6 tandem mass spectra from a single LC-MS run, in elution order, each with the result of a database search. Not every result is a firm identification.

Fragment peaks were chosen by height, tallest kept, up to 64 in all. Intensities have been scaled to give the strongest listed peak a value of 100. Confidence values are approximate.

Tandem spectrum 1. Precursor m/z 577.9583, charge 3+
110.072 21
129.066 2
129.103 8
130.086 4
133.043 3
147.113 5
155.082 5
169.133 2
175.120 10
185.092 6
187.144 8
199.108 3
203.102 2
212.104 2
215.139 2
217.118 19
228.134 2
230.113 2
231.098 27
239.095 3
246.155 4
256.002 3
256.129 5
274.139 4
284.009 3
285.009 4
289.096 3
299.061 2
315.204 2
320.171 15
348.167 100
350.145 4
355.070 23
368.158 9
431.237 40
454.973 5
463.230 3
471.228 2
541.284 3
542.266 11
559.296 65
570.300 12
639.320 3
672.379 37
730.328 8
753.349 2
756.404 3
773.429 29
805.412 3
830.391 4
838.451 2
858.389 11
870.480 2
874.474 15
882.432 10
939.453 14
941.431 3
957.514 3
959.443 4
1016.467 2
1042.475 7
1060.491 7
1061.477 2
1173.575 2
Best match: VQRGEC[Carbamidomethyl]QTTIQGQAR - 99%
Modifications: carbamidomethylation on C6
Chemical formula: C68H118N26O25S
Organism: Homo sapiens
Observed mass: 1730.853 Da
Fragment assignments:
ion	m/z
C(cam) immonium	133.04
y1	175.12
TT-H2O internal	185.09
TI-CO internal	187.14
TT internal	203.10
QT-H2O internal	212.10
TI internal	215.14
b2	228.13
QT internal	230.11
y2	246.16
C[Carbamidomethyl]Q internal	289.10
y4	431.24
QRGE internal	471.23
y5-NH3	542.27
y5	559.30
b5	570.30
y6	672.38
b6	730.33
y7-NH3	756.40
y7	773.43
a7	830.39
b7	858.39
y8	874.47
b8-H2O	941.43
b8	959.44
b9-H2O	1042.48
b9	1060.49
b10	1173.58

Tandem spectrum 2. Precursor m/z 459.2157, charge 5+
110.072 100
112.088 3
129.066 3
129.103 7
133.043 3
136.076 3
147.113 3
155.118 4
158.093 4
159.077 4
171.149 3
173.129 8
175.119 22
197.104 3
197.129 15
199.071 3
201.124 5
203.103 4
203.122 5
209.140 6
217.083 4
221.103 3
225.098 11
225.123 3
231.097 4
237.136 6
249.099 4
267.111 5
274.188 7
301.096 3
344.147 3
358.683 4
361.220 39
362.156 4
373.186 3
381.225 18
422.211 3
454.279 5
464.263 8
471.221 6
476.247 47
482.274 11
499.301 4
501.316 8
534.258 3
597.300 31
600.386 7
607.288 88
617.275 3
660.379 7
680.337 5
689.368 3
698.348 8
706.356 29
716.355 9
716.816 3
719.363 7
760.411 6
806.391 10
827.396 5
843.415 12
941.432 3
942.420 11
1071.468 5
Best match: QLRTDTEDEHSHHVMDSVR - 99%
Modifications: none
Chemical formula: C92H146N32O35S
Organism: Homo sapiens
Observed mass: 2291.042 Da
Fragment assignments:
ion	m/z
H immonium	110.07
R-NH3 immonium	112.09
y1-NH3	158.09
y1	175.12
HS-CO internal	197.10
TD-H2O internal	199.07
TE-CO internal	203.10
HV-CO internal	209.14
TD internal	217.08
HS internal	225.10
b2-NH3	225.12
TE internal	231.10
HV internal	237.14
EH-H2O internal	249.10
EH internal	267.11
y2	274.19
HSH-H2O internal	344.15
y3	361.22
HSH internal	362.16
RTD internal	373.19
b3-NH3	381.23
y7 2+	422.21
b8-H2O 2+	471.22
y4	476.25
b4-NH3	482.27
b4	499.30
y9 2+	534.26
b5-NH3	597.30
y5	607.29
b6-NH3	698.35
y6	706.36
b12-NH3 2+	716.82
b7-NH3	827.40
y7	843.42
b8-H2O	941.43
b8-NH3	942.42
b9-NH3	1071.47

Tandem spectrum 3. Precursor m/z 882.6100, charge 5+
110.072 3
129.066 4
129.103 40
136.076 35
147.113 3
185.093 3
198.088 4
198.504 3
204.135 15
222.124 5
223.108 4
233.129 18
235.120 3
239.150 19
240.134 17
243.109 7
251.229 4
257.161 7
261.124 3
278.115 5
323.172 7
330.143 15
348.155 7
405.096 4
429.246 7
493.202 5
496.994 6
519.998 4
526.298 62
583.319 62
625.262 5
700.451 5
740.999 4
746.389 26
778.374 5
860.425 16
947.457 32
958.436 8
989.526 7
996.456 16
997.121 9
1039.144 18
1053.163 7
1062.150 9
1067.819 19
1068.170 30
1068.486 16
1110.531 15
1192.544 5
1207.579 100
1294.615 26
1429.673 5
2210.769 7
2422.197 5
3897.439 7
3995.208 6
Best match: KQPHGGQQKPSYGSGYQSHQGQQQSYNQSPYSNYGPPQGK as its M+1 isotope - 60%; or KQPHGGQQKPSYGSGYQSHQGQQQSYN[Deamidated]QSPYSNYGPPQGK - 10%
Observed mass: 4408.014 Da (M+1 peak)
Fragment assignments (best match):
ion	m/z
H immonium	110.07
y1-H2O	129.10
Y immonium	136.08
y1	147.11
PS internal	185.09
y2	204.14
PY-CO internal	233.13
PH internal	235.12
b2-H2O	239.15
b2-NH3	240.13
NQ internal	243.11
b2	257.16
PY internal	261.12
YN internal	278.12
PPQ internal	323.17
NQS internal	330.14
PSY internal	348.16
y4	429.25
QSYN internal	493.20
y5	526.30
y6	583.32
PYSNY internal	625.26
y7	746.39
y8	860.43
y9	947.46
b9	989.53
b29 3+	1067.82
y10	1110.53
y11	1207.58
y12	1294.62

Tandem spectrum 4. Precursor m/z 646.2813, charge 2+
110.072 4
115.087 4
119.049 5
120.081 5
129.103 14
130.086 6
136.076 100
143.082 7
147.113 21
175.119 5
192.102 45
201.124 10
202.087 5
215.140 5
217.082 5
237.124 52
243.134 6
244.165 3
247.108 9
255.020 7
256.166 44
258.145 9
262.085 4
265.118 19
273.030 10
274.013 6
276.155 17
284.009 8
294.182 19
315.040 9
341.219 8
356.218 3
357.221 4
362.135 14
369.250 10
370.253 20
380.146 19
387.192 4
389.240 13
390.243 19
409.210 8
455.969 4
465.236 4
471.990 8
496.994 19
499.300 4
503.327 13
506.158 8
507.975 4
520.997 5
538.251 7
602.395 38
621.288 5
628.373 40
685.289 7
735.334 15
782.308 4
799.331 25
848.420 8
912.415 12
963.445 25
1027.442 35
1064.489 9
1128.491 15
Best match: YTDINM[Oxidation]EDFK - 99%
Modifications: oxidation on M6
Chemical formula: C56H82N12O21S
Organism: Homo sapiens
Observed mass: 1290.548 Da
Fragment assignments:
ion	m/z
F immonium	120.08
y1-H2O	129.10
y1-NH3	130.09
Y immonium	136.08
y1	147.11
TD internal	217.08
a2	237.12
b2-H2O	247.11
NM[Oxidation] internal	262.09
b2	265.12
y2	294.18
b3-H2O	362.14
b3	380.15
y3	409.21
NM[Oxidation]ED internal	506.16
y4	538.25
y5-CH4SO	621.29
y5	685.29
y6-CH4SO	735.33
y6-NH3	782.31
y6	799.33
y7-CH4SO	848.42
y7	912.42
y8-CH4SO	963.45
y8	1027.44
y9-CH4SO	1064.49
y9	1128.49

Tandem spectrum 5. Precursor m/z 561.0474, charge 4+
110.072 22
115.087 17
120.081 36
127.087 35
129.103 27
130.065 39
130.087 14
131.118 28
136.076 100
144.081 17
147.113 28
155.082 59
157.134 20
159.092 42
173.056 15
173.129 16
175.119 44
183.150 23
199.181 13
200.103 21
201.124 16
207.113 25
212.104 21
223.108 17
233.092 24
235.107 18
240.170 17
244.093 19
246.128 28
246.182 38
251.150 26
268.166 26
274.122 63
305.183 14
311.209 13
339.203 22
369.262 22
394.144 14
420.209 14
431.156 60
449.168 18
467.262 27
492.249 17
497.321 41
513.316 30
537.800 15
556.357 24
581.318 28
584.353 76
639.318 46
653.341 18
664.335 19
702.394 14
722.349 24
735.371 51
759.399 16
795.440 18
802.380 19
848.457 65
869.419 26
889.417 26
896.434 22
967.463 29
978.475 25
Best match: GPIAQWADGAISPNGHRPQLR - 99%
Modifications: none
Chemical formula: C98H153N33O28
Observed mass: 2240.160 Da
Fragment assignments:
ion	m/z
H immonium	110.07
a2	127.09
b2	155.08
W immonium	159.09
y1	175.12
a3	240.17
ADG internal	244.09
b3	268.17
a4	311.21
b4	339.20
b5	467.26
y4	513.32
y9 2+	537.80
y10 2+	581.32
b6	653.34
y14 2+	759.40
b9	896.43
b10	967.46

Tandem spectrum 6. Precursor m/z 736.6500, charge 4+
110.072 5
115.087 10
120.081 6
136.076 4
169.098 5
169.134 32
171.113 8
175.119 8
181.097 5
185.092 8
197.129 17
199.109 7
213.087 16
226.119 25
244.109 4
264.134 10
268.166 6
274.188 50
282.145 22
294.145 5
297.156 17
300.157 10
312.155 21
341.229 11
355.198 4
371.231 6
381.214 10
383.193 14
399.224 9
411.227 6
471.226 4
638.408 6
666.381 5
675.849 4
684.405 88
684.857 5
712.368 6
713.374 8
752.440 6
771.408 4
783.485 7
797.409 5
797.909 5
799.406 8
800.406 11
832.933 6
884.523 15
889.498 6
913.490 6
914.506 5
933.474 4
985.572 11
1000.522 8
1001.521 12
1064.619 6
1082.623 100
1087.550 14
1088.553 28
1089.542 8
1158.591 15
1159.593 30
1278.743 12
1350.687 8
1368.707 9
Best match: RAIPTVNHSGTFSPQAPVPTTVPVVDVR as its M+1 isotope - 75%; or RAIPTVNHSGTFSPQ[Deamidated]APVPTTVPVVDVR - 15%
Organism: Homo sapiens
Observed mass: 2942.571 Da (M+1 peak)
Fragment assignments (best match):
ion	m/z
H immonium	110.07
F immonium	120.08
AP internal	169.10
PV-CO internal	169.13
PT-CO internal	171.11
y1	175.12
PT-H2O internal	181.10
SP internal	185.09
PV internal	197.13
PT internal	199.11
PQ internal	226.12
APV internal	268.17
y2	274.19
PTT-H2O internal	282.15
PQA internal	297.16
PTT internal	300.16
b3	341.23
VPTT internal	399.22
PVVD internal	411.23
b13-H2O 2+	675.85
y6	684.41
b13 2+	684.86
b7	752.44
b15 2+	797.41
b15 2+ M+1	797.91
b16 2+	832.93
y8	884.52
b8	889.50
y9	985.57
y10-H2O	1064.62
y10	1082.62
y12	1278.74
b13-H2O	1350.69
b13	1368.71

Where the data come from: Taxonomy: Homo sapiens. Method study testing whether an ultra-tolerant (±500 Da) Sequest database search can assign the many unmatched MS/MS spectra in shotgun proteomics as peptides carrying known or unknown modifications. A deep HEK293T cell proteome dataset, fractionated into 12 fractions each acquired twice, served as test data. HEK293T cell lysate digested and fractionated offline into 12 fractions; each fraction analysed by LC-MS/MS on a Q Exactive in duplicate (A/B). Sample details: strain: HEK293T; material: cells; method: Q Exactive, data-dependent MS/MS. Digestion of the proteins employed trypsin. MS/MS fragmentation: HCD.